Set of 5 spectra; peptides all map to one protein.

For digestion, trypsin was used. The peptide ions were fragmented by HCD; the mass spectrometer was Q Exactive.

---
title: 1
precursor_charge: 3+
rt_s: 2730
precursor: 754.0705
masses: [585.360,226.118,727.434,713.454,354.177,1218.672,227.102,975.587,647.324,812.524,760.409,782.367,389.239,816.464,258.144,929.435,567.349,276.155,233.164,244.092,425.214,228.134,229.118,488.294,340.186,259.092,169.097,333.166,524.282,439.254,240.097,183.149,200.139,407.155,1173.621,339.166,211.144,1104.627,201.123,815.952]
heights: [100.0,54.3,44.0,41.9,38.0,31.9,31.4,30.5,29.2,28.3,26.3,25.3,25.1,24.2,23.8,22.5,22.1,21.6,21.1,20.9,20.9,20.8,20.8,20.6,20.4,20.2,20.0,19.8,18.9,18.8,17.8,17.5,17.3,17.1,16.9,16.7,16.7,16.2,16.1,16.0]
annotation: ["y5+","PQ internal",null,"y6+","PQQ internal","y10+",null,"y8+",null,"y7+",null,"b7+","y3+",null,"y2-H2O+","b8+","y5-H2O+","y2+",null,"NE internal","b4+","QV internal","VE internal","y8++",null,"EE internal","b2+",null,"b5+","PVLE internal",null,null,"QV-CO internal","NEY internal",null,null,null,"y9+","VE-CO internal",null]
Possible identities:
#1 APQQVEEFINEYVKPVLEK (0.99)

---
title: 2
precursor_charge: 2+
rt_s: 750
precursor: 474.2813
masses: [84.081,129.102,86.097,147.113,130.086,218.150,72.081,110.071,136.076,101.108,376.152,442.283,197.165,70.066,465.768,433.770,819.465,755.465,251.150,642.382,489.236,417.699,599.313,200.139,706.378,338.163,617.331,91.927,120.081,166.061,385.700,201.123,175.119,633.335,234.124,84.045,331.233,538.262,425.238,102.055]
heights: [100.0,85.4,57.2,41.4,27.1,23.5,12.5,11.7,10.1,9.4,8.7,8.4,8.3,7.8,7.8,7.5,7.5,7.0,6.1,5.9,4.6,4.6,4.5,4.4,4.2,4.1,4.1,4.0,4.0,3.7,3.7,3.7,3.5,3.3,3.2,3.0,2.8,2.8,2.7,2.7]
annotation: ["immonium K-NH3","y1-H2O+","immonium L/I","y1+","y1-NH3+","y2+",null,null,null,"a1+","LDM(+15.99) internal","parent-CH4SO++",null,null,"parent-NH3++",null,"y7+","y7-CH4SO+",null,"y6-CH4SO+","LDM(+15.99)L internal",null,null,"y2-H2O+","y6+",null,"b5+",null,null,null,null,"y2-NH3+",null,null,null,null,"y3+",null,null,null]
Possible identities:
#1 KLDM(+15.99)LIAK (0.99)

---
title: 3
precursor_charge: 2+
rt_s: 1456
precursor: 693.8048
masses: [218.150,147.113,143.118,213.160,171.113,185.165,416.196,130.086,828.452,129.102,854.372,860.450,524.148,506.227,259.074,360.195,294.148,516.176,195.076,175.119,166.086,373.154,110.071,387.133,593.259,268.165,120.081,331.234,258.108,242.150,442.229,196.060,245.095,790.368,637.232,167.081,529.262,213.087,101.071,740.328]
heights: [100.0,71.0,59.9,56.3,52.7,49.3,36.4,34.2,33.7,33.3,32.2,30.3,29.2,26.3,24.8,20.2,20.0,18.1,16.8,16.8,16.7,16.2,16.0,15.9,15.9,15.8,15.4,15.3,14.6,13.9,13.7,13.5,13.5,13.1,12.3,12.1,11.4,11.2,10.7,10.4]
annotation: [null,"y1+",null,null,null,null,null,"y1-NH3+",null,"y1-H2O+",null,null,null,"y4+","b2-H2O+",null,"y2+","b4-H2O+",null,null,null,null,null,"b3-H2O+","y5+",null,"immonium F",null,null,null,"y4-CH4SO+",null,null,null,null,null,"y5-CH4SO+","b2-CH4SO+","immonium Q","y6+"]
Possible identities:
#1 EM(+15.99)QELFSPDM(+15.99)K (0.99)

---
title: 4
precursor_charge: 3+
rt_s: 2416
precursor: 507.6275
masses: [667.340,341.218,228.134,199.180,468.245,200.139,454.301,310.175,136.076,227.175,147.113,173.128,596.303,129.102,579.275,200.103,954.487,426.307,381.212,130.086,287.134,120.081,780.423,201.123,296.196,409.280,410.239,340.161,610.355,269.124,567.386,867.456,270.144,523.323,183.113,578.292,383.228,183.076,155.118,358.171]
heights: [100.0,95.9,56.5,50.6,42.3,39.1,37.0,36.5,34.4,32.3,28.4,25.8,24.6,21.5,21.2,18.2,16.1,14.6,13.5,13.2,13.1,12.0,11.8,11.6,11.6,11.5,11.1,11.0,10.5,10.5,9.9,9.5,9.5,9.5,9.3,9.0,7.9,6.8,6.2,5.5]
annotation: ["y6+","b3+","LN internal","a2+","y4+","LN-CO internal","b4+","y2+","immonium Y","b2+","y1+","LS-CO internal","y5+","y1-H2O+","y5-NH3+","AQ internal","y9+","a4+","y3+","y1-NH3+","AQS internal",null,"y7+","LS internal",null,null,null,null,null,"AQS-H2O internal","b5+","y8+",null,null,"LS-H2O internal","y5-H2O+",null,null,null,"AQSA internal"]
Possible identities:
#1 ILNLLSSIAQSAYK (0.99)

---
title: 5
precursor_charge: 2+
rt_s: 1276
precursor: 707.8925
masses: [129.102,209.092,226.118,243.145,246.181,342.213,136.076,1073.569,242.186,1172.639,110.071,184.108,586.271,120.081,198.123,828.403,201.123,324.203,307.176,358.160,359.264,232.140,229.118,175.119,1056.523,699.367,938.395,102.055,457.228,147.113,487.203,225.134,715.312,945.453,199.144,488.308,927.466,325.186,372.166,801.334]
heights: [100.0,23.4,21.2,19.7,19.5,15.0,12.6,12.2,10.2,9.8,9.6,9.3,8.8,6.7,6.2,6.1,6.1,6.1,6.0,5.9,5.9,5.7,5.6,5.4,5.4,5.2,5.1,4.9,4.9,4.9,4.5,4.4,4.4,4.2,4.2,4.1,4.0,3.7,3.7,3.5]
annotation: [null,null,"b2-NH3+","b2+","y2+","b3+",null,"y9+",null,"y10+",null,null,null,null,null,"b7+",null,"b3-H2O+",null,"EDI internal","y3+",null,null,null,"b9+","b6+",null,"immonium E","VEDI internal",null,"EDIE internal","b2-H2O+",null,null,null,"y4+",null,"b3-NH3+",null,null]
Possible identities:
#1 NKVEDIEVELKV (0.99)

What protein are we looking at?
Adenylosuccinate lyase (Cthe_0741, A3DDE7, Acetivibrio thermocellus).

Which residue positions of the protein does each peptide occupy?
EMQELFSPDMK (17-27), KLDMLIAK (213-220), ILNLLSSIAQSAYK (243-256), APQQVEEFINEYVKPVLEK (445-463), NKVEDIEVELKV (464-475).

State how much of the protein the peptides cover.
Coverage = 64/475 residues = 13%.